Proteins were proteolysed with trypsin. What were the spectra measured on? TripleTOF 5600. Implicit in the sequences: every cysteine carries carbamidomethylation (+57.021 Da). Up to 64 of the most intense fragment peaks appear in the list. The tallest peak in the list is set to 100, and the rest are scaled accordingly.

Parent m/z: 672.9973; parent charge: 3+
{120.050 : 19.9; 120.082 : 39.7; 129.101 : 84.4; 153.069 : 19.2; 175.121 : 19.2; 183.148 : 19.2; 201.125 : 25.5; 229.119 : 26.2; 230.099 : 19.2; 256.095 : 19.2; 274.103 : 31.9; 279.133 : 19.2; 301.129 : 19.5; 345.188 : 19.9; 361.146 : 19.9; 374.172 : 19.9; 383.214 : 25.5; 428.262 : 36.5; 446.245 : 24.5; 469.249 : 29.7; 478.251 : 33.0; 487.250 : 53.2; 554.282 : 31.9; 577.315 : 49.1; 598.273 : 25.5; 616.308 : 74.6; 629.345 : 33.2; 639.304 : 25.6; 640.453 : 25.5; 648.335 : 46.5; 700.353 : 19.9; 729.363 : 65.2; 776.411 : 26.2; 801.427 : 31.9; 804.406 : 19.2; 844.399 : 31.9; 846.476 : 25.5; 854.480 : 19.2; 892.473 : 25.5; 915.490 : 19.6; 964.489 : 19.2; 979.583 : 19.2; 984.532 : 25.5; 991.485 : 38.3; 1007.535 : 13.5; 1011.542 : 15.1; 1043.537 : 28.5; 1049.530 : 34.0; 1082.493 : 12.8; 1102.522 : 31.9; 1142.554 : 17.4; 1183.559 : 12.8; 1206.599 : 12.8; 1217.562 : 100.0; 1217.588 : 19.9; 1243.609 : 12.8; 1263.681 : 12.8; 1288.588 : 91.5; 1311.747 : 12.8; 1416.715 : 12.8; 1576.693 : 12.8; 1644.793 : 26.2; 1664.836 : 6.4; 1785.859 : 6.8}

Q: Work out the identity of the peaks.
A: {"487.250": "y5", "844.399": "y8 +DIE", "991.485": "y9 +F", "1217.562": "y11 +PE", "1416.715": "y13 +KA", "1644.793": "y15 +DI", "274.103": "b3 +ASD", "729.363": "b7", "1288.588": "b12", "129.101": "y1-H2O", "469.249": "y5-H2O", "598.273": "y6-H2O", "1102.522": "y10-H2O", "700.353": "y13-NH3++", "256.095": "b3-H2O", "120.082": "F immonium"}

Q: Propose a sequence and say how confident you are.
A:
* ASDVDIKAPEFDIEGPEGK [99%]